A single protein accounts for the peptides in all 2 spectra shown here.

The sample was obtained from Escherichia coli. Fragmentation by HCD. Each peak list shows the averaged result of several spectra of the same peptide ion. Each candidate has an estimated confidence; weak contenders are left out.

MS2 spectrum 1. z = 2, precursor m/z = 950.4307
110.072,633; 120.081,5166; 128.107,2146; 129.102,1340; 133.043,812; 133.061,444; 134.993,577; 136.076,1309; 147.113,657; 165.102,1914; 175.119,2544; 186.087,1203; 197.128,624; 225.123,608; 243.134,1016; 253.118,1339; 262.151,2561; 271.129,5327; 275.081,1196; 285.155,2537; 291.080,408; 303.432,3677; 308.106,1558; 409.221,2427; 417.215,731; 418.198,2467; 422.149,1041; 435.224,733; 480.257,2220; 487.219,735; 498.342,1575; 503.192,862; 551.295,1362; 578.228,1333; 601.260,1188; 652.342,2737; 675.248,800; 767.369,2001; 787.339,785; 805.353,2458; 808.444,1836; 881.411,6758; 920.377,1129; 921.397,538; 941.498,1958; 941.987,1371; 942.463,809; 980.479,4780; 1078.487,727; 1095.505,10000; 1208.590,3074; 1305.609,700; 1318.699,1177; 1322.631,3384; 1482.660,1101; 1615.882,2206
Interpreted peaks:
m/z 175.119: y1+
m/z 262.151: y2+
m/z 409.221: y3+
m/z 480.257: y4+
m/z 551.295: y5+
m/z 652.342: y6+
m/z 767.369: y7+
m/z 881.411: y8+
m/z 980.479: y9+
m/z 1095.505: y10+
m/z 1208.590: y11+
m/z 1322.631: y12+
m/z 1482.660: y13+
m/z 271.129: b2+
m/z 418.198: b3+
m/z 578.228: b4+
m/z 805.353: b6+
m/z 920.377: b7+
m/z 1078.487: y10-NH3+
m/z 1305.609: y12-NH3+
m/z 253.118: b2-H2O+
m/z 675.248: b5-NH3+
m/z 787.339: b6-H2O+
m/z 128.107: a1+
m/z 243.134: a2+
m/z 275.081: int. C(cam)N
m/z 308.106: int. FC(cam)
m/z 422.149: int. FC(cam)N
m/z 503.192: int. C(cam)NLD
m/z 120.081: immonium F
m/z 133.043: immonium C(cam)
Best hit: (ac)-LDFC(cam)NLDVNDTAAFSR
Confidence: 99%

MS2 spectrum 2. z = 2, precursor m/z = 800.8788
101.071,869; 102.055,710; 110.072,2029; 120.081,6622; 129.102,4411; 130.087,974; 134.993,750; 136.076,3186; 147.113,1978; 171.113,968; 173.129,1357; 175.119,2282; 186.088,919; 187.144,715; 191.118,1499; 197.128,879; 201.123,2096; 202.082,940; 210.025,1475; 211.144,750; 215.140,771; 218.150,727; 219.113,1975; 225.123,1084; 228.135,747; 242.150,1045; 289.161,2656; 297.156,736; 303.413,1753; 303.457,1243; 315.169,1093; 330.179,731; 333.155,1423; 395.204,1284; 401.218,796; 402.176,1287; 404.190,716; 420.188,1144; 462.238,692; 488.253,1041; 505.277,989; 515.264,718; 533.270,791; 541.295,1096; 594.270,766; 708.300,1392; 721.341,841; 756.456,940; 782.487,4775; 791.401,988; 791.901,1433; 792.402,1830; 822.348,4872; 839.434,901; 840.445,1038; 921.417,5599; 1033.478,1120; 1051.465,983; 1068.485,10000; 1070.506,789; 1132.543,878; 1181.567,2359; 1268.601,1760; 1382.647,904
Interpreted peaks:
m/z 175.119: y1+
m/z 289.161: y2+
m/z 404.190: y3+
m/z 594.270: y4+
m/z 708.300: y5+
m/z 822.348: y6+
m/z 921.417: y7+
m/z 1068.485: y8+
m/z 1181.567: y9+
m/z 1268.601: y10+
m/z 1382.647: y11+
m/z 219.113: b2+
m/z 333.155: b3+
m/z 420.188: b4+
m/z 533.270: b5+
m/z 1051.465: y8-NH3+
m/z 402.176: b4-H2O+
m/z 515.264: b5-H2O+
m/z 191.118: a2+
m/z 505.277: a5+
m/z 173.129: int. SL-CO
m/z 186.088: int. AN
m/z 201.123: int. SL
m/z 202.082: int. NS
m/z 297.156: int. NSL-H2O
m/z 315.169: int. NSL
m/z 462.238: int. NSLF
m/z 120.081: immonium F
Best hit: FANSLFVNNW(kyn)DNR
Confidence: 99%

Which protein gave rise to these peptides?
Glucose-6-phosphate 1-dehydrogenase (zwf, P0AC53).

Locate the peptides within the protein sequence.
LDFCNLDVNDTAAFSR (86-101), FANSLFVNNWDNR (192-204).

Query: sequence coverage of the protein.
29 out of 491 residues (6%).